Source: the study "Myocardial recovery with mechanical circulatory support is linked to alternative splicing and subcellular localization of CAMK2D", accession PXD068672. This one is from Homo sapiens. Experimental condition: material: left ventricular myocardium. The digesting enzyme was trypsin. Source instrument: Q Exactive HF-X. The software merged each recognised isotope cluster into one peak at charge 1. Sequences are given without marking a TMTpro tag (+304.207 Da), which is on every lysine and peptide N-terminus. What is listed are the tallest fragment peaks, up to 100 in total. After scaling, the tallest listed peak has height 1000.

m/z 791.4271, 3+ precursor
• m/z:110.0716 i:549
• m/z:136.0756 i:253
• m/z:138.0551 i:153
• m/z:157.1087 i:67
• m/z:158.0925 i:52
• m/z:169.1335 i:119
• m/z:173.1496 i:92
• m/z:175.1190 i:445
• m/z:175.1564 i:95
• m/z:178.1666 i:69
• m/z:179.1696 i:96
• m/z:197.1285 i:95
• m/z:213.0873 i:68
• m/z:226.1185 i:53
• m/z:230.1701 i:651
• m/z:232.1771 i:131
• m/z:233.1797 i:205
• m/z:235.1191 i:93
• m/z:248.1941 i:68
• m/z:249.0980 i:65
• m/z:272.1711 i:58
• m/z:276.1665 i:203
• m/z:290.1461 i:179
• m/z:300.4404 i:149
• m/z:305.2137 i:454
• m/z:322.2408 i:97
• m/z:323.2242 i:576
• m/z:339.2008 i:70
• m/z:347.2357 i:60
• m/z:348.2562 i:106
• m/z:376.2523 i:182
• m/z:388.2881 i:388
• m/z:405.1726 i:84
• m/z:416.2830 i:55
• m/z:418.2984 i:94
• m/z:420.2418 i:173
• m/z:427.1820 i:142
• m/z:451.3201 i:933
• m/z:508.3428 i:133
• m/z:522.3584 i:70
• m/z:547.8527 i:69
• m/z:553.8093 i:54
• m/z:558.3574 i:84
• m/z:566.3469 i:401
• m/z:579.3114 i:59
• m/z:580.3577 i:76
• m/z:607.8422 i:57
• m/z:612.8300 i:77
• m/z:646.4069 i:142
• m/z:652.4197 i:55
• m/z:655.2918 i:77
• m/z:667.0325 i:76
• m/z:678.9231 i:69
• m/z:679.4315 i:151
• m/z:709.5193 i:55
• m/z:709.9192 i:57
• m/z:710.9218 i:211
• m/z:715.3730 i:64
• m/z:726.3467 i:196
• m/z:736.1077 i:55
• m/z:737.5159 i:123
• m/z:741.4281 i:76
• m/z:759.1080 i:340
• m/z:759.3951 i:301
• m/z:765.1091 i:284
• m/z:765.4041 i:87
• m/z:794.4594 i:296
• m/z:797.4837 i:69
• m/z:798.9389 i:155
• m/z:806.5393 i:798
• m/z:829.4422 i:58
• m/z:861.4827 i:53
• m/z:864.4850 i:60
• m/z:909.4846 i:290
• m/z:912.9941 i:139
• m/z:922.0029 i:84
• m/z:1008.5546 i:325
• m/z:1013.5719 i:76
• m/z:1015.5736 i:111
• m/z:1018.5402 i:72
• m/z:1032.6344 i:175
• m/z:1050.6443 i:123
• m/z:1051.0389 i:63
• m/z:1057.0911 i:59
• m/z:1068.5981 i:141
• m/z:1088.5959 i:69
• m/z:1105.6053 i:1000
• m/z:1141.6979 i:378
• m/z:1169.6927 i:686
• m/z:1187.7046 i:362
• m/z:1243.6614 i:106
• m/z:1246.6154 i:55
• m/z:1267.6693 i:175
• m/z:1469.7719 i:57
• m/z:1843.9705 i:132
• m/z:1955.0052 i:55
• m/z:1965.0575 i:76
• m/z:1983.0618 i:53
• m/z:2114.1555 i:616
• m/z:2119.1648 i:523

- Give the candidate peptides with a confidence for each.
  KS[+79.9663]PEHPVDDIDK (prob. 0.99)

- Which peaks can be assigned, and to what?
  1105.61 = y7+; 451.32 = y1+; 806.54 = b2-H3PO4+; 1169.69 = b5-H3PO4+; 110.07 = H immonium; 305.21 = whole tag; 566.35 = y2+; 1008.55 = y6+; 794.46 = y4+; 909.48 = y5+; 1032.63 = b4-H3PO4+; 1267.67 = b5+; 679.43 = y3+; 427.18 = internal-PVDD; 737.52 = b1+; 612.83 = y8-H2O++; 655.29 = internal-PVDDID; 709.52 = a1+

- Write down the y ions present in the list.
  y1, y2, y3, y4, y5, y6 and y7.